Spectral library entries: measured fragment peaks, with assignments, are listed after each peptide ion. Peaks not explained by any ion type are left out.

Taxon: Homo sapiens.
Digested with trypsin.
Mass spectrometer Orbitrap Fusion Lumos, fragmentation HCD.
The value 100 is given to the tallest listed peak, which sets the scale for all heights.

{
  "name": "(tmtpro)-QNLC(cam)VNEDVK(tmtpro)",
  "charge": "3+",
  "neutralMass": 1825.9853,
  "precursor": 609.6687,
  "peakList": [[214.1184,4,"internal-VN"],[216.0976,4,"internal-NE-CO"],[226.0819,9,"internal-NE-H2O"],[232.1111,12,"internal-C(cam)V-CO"],[244.0927,10,"internal-NE"],[260.1062,4,"internal-C(cam)V"],[305.2143,10,"cleaved tag"],[341.1089,2,"internal-NED-H2O"],[359.1196,11,"internal-NED"],[374.1493,4,"internal-C(cam)VN"],[433.2736,29,"b_1"],[451.3205,100,"y_1"],[519.3215,4,"a_2"],[547.3165,90,"b_2"],[550.3890,42,"y_2"],[632.4058,17,"a_3"],[647.4053,3,"y_3-H2O"],[660.4009,70,"b_3"],[665.4160,43,"y_3"],[776.4462,7,"y_4-H2O"],[792.4360,11,"a_4"],[794.4586,15,"y_4"],[820.4318,59,"b_4"],[891.4808,6,"y_5-NH3"],[908.5018,22,"y_5"],[919.4979,16,"b_5"],[990.5441,3,"y_6-NH3"],[1007.5692,6,"y_6"],[1033.5435,4,"b_6"],[1260.5867,4,"b_8-NH3"],[1277.6108,4,"b_8"]]
}
Match probability: 0.99

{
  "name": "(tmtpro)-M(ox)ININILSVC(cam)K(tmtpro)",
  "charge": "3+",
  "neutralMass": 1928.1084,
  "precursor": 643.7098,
  "peakList": [[305.2142,13,"cleaved tag"],[306.1790,18,"y_2(2+)"],[451.3202,47,"y_1"],[452.2498,51,"b_1"],[565.3342,20,"b_2"],[611.3509,100,"y_2"],[679.3768,61,"b_3"],[710.4192,23,"y_3"],[728.4629,34,"b_4-CH4SO"],[792.4607,24,"b_4"],[797.4515,52,"y_4"],[842.5054,17,"b_5-CH4SO"],[906.5036,73,"b_5"],[910.5358,17,"y_5"]]
}
Match probability: 0.99